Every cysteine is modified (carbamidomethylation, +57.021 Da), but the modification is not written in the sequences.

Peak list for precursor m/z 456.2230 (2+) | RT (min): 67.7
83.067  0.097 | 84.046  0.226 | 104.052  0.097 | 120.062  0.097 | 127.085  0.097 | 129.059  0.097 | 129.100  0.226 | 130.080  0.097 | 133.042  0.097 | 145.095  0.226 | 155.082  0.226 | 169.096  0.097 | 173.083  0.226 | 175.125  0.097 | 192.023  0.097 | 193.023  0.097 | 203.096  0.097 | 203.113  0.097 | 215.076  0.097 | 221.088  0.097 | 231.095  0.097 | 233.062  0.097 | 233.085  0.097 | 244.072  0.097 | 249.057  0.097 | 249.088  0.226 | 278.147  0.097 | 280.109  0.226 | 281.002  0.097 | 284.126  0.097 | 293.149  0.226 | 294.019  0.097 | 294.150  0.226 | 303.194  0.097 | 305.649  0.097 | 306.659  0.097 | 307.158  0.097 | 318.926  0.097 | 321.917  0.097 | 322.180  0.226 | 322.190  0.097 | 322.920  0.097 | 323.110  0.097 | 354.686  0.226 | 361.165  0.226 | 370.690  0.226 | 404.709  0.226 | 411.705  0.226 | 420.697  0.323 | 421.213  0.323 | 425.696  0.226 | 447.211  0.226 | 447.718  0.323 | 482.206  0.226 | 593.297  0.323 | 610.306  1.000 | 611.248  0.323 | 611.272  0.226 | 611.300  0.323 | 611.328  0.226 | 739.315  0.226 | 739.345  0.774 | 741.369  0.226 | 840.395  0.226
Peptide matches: no reliable match
Observed mass: 910.431 Da

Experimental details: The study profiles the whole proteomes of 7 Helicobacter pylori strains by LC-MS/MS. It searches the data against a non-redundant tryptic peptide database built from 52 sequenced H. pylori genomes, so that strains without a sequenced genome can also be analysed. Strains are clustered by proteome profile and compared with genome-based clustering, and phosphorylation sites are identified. The sample: organism: Helicobacter pylori. The peptides come from proteins digested with trypsin.